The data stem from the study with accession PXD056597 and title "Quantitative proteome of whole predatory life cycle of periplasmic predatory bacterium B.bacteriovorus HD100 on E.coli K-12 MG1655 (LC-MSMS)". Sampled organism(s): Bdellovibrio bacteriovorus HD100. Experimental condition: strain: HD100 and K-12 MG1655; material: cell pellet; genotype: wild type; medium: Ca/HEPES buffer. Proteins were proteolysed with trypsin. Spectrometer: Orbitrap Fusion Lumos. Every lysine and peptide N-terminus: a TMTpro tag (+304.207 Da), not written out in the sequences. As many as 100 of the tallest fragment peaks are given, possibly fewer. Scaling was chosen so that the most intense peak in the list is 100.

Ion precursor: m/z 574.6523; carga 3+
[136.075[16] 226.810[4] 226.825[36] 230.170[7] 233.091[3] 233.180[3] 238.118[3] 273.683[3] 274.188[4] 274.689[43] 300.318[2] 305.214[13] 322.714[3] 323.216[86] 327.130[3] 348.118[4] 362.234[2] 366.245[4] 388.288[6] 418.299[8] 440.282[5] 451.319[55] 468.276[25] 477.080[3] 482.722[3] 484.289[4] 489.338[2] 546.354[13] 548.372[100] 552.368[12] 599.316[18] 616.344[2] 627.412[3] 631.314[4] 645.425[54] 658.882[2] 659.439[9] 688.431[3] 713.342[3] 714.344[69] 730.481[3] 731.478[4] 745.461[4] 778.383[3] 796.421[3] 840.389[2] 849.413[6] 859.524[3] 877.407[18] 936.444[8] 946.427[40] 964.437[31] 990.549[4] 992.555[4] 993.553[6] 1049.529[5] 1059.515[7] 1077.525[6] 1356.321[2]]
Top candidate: YMDYSLPPK
How sure: 99%
Mass error: -0.3 ppm | Bonds covered: 8 of 8 | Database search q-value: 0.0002 | From protein: Tail-specific protease (prc, Q6MP94) | Location: 538-546
Peak identities: 136.08 -> immonium Y, 274.69 -> y2^2+, 305.21 -> whole tag, 323.22 -> y3^2+, 440.28 -> a1, 451.32 -> y1, 468.28 -> b1, 548.37 -> y2, 599.32 -> b2, 627.41 -> y3-18, 645.43 -> y3, 714.34 -> b3, 849.41 -> a4, 877.41 -> b4, 936.44 -> a5, 946.43 -> b5-18, 964.44 -> b5, 1049.53 -> a6, 1059.52 -> b6-18, 1077.53 -> b6